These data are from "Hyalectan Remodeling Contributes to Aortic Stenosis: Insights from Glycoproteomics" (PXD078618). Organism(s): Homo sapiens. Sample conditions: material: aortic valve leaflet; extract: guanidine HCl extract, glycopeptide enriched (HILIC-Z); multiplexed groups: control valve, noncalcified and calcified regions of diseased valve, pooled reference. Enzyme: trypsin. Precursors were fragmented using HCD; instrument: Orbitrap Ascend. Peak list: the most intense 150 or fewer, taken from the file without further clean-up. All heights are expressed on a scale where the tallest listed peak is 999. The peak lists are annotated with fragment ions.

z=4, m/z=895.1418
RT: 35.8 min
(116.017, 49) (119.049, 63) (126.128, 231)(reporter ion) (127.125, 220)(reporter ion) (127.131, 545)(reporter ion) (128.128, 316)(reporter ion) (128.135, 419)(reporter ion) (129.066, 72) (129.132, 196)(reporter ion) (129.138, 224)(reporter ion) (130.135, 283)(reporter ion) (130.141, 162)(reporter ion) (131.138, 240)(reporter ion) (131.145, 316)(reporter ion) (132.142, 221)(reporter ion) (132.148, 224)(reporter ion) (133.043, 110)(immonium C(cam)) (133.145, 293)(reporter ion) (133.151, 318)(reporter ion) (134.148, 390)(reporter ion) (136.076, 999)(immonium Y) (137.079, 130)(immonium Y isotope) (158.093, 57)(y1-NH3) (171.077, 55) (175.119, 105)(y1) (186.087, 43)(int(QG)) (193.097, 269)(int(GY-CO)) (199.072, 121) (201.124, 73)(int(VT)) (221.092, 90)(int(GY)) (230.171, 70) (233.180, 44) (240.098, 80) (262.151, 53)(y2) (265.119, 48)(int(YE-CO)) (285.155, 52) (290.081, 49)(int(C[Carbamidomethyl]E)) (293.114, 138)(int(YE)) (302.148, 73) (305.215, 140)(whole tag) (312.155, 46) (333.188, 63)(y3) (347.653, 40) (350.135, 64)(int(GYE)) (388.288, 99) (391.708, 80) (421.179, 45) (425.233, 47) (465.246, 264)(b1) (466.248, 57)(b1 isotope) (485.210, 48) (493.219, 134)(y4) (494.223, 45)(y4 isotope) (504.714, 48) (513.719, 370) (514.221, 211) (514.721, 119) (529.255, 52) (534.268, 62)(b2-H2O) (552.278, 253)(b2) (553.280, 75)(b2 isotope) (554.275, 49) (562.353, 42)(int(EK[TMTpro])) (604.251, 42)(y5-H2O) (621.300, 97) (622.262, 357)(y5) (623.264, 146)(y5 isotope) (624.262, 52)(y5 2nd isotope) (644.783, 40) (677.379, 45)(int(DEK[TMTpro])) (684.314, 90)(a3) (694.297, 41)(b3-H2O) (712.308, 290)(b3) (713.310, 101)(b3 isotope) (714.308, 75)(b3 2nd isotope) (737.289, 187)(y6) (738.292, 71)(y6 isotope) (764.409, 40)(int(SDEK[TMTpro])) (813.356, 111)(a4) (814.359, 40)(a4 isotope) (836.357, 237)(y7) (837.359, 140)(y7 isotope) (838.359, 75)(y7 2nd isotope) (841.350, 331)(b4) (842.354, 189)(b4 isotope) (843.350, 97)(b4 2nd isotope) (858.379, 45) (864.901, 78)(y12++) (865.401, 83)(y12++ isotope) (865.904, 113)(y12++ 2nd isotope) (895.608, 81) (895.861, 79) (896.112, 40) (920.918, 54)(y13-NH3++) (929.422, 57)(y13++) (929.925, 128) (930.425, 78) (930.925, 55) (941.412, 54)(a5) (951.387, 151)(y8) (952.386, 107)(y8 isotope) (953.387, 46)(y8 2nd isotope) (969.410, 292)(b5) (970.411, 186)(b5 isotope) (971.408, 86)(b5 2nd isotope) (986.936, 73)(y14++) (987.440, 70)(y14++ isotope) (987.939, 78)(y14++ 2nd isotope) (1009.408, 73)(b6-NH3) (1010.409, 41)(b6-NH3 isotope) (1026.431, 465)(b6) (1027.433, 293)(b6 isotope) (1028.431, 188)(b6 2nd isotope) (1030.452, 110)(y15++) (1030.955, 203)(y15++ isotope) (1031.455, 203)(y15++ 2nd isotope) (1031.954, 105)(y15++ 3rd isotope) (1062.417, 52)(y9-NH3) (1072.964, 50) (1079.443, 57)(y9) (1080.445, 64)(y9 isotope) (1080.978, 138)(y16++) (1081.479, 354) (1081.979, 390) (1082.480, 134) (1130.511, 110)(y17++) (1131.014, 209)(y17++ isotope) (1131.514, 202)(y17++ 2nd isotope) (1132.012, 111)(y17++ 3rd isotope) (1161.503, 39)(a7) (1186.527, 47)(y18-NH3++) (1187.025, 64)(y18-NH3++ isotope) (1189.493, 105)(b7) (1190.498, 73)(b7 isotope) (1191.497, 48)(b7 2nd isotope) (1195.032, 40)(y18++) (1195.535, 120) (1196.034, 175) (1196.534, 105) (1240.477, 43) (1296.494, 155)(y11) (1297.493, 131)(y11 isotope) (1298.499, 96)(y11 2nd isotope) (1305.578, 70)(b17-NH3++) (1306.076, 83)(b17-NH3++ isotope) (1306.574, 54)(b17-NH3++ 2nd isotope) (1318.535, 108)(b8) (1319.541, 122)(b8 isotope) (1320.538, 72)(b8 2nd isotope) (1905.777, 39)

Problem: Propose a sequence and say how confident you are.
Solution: [TMTpro]-C[Carbamidomethyl]SC[Carbamidomethyl]EQGYEVTSDEK[TMTpro]GC[Carbamidomethyl]QDVDEC[Carbamidomethyl]ASR
Posterior probability: 99%

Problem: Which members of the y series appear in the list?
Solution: y1, y2, y3, y4, y5, y6, y7, y8, y9, y11, y12, y13, y14, y15, y16, y17 and y18.

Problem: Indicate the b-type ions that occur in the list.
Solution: b1, b2, b3, b4, b5, b6, b7 and b8.

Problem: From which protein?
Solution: Latent-transforming growth factor beta-binding protein 2 (LTBP2, Q14767), residues 1034 to 1058.